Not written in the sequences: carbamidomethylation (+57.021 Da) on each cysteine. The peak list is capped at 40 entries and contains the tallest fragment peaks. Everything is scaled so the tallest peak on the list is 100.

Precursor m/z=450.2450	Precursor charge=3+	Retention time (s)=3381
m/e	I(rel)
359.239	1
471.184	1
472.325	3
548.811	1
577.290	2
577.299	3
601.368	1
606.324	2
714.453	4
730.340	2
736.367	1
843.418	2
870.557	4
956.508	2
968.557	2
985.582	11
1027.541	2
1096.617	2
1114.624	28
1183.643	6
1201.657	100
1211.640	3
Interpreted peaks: 1201.657 y10, 1114.624 y9, 985.582 y8, 1183.643 y10-H2O, 870.557 y7, 714.453 y6, 472.325 y4, 1096.617 y9-H2O, 968.557 y8-NH3, 359.239 y3, 548.811 y9-H2O²⁺, 601.368 y5
Putative peptide: FSEDRIELIAR (secure)
Mods: none | Theoretical neutral mass: 1347.7147 Da | Precursor error: -1.1 ppm | Backbone bonds with an ion: 8 of 10 | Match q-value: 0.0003 | From protein: Minor capsid protein (A0A6M4B9U3) | Location: 190-200 | Precursor neutral mass: 1347.713 Da | Order not fixed by the main ion series: I9-R11

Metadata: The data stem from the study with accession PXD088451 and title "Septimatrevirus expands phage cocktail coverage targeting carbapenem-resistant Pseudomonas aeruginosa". The proteins were cleaved with trypsin. Instrument for these spectra: timsTOF HT.